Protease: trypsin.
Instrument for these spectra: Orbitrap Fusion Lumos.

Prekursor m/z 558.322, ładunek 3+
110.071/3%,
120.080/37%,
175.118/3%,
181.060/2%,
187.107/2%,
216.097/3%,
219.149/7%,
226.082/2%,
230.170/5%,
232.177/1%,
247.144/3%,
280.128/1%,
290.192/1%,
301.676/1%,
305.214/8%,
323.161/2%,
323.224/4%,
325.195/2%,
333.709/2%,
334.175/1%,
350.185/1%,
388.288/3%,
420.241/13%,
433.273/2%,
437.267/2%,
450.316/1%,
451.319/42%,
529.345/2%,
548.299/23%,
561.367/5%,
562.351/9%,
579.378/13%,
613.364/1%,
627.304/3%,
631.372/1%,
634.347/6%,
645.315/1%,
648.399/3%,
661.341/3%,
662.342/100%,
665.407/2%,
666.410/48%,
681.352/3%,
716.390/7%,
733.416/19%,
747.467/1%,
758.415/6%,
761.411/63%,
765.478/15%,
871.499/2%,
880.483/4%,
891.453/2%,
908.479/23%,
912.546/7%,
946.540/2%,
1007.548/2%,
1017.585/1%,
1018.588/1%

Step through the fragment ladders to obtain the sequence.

Precursor m/z 558.322, charge 3+, neutral mass 1671.944 Da.

y series, read from the C-terminus, starting from water plus a proton (19.018):
y1 451.319: +432.301 = K(+304.21)
y2 579.378: +128.059 = Q
y3 666.410: +87.032 = S
y4 765.478: +99.068 = V
y5 912.546: +147.068 = F
From the final y ion to the full peptide (MH+): 760.41 = a gap (residues unknown)

b fragments, read from the N-terminus, starting with one proton (1.007):
b1 420.241: +419.234 = D with the terminal +304.21
b2 548.299: +128.058 = Q
b3 662.342: +114.043 = N
b4 761.411: +99.069 = V
b5 908.479: +147.068 = F
b6 1007.548: +99.069 = V
Final b -> MH+ less water: 647.39 = a gap (residues unknown)

The matched peptide reads (tmtpro)-DQNVFVSQK(tmtpro) and has a calculated mass of 1671.944 Da.

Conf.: secure
Ion assignments: 120.080 (F immonium), 187.107 (int. VS), 216.097 (int. SQ), 219.149 (int. VF-28), 247.144 (int. VF), 290.192 (y2^2+), 305.214 (intact tag), 325.195 (y3-17^2+), 333.709 (y3^2+), 334.175 (int. FVS), 420.241 (b1), 451.319 (y1), 548.299 (b2), 561.367 (y2-18), 562.351 (y2-17), 579.378 (y2), 634.347 (a3), 645.315 (b3-17), 648.399 (y3-18), 662.342 (b3), 666.410 (y3), 733.416 (a4), 747.467 (y4-18), 761.411 (b4), 765.478 (y4), 880.483 (a5), 891.453 (b5-17), 908.479 (b5), 912.546 (y5), 1007.548 (b6)